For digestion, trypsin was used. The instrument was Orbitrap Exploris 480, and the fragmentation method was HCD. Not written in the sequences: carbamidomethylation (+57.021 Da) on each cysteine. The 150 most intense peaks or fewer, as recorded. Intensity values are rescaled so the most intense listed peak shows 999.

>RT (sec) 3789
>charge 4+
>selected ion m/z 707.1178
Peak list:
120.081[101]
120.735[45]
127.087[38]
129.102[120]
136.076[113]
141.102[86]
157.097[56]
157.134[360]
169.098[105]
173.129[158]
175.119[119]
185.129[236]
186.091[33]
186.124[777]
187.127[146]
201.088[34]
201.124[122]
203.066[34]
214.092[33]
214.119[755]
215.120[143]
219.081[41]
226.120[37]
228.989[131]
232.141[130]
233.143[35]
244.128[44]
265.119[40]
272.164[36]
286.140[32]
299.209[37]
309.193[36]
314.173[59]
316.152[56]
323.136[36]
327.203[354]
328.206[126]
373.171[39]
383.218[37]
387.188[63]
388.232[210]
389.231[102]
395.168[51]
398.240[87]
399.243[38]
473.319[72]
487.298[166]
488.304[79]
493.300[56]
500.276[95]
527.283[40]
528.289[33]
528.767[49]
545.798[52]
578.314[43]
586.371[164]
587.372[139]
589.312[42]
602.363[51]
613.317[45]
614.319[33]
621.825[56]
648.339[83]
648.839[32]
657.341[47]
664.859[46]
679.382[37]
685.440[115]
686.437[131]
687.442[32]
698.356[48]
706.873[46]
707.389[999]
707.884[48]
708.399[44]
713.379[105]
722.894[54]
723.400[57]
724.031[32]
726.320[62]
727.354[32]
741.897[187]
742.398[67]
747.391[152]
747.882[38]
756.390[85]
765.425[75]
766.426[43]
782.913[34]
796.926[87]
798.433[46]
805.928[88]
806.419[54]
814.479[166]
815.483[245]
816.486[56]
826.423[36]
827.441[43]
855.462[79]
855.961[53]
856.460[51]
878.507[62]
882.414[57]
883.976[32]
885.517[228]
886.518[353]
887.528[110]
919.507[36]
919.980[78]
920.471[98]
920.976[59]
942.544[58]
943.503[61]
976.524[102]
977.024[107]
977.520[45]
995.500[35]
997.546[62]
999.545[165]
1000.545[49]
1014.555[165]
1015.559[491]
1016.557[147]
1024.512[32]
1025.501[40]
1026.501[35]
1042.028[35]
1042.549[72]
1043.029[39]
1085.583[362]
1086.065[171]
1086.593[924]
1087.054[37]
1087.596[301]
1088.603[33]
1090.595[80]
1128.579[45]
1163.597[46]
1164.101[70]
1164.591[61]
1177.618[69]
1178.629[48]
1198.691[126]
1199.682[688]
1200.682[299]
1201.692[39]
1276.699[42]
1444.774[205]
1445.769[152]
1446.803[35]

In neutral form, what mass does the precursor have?
2824.442 Da, which is the difference m/z − 1.00728 multiplied by 4.

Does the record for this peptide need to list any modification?
No, nothing to report.

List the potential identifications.
ALSDLGVSMIEAGHPAVSPDIYEGIKR
Chance of being right: 99%

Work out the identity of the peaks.
175.119 [y(1)]; 473.319 [y(4)]; 602.363 [y(5)]; 765.425 [y(6)]; 383.218 [y(6) 2+]; 878.507 [y(7)]; 1090.595 [y(9)]; 545.798 [y(9) 2+]; 1177.618 [y(10)]; 589.312 [y(10) 2+]; 1276.699 [y(11)]; 1444.774 [y(13)]; 722.894 [y(13) 2+]; 855.462 [y(16) 2+]; 919.980 [y(17) 2+]; 976.524 [y(18) 2+]; 1042.028 [y(19) 2+]; 724.031 [y(20) 3+]; 1163.597 [y(22) 2+]; 185.129 [b(2)]; 272.164 [b(3)]; 387.188 [b(4)]; 500.276 [b(5)]; 782.913 [y(14)-NH3 2+]; 157.134 [a(2)]; 136.076 [imm(Y)]; 723.400 [y(13) 2+ isotope]; 766.426 [y(6) isotope]; 855.961 [y(16) 2+ isotope]; 856.460 [y(16) 2+ 2nd isotope]; 977.024 [y(18) 2+ isotope]; 977.520 [y(18) 2+ 2nd isotope]; 1164.101 [y(22) 2+ isotope]; 1178.629 [y(10) isotope]; 1445.769 [y(13) isotope]
Apparently also in the isolation window: NVLAEAEVVVGVGR [z=2] - 214.119 [b(2)]; 232.141 [y(2)]; 327.203 [b(3)]; 388.232 [y(4)]; 398.240 [b(4)]; 487.298 [y(5)]; 527.283 [b(5)]; 586.371 [y(6)]; 685.440 [y(7)]; 814.479 [y(8)]; 885.517 [y(9)]; 1014.555 [y(10)]